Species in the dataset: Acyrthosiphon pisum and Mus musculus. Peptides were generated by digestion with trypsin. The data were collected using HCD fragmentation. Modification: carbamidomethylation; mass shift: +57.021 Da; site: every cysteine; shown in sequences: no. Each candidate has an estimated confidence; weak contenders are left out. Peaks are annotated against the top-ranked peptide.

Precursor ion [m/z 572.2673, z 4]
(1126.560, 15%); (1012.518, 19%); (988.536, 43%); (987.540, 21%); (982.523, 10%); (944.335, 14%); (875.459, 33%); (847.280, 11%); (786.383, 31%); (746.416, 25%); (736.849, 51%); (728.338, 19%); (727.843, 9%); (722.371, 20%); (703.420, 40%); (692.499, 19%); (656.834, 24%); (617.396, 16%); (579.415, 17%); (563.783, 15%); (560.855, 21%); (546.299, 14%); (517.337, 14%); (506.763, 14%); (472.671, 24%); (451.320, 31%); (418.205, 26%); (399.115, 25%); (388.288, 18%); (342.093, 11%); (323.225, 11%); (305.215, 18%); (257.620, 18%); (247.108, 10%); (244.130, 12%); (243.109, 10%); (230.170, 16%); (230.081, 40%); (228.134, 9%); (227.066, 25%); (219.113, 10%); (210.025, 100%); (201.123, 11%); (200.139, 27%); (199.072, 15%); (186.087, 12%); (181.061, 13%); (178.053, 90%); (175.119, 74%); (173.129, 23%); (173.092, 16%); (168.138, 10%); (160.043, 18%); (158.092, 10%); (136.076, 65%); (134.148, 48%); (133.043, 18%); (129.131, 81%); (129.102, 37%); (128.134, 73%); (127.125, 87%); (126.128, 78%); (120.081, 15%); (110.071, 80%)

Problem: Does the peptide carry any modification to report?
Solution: No modifications to list.

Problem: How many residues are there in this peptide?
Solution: A total of 21 residues.

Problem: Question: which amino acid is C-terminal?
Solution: Arginine (R)

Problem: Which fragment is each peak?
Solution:
175.12,y1 +R
418.21,y4 +GAD
546.30,y5 +K
746.42,y7 +SL
875.46,y8 +E
1012.52,y9 +H
506.76,y9++
1126.56,y10 +N
563.78,y10++
656.83,y12++ +SV
736.85,y13++ +C
786.38,y14++ +V
158.09,y1-NH3
727.84,y13-H2O++
728.34,y13-NH3++
227.07,b2-H2O
342.09,b3-H2O
399.12,b4-H2O
243.11,internal GAN
110.07,Imm-H
133.04,Imm-C(cam)

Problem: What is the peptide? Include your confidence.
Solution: EDDGANIVCSVNHESLKGADR - very high, 99%

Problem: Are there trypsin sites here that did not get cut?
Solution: 1 missed: after K17.

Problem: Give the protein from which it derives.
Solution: Cell adhesion molecule 3 (Cadm3, Q99N28, Mus musculus), residues 199 to 219.

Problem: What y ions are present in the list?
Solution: y1, y4, y5, y7, y8, y9, y10, y12, y13 and y14.

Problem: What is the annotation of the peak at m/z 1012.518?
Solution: That's y9 at m/z 1012.518, in other words the last 9 residues (HESLKGADR), charge 1+.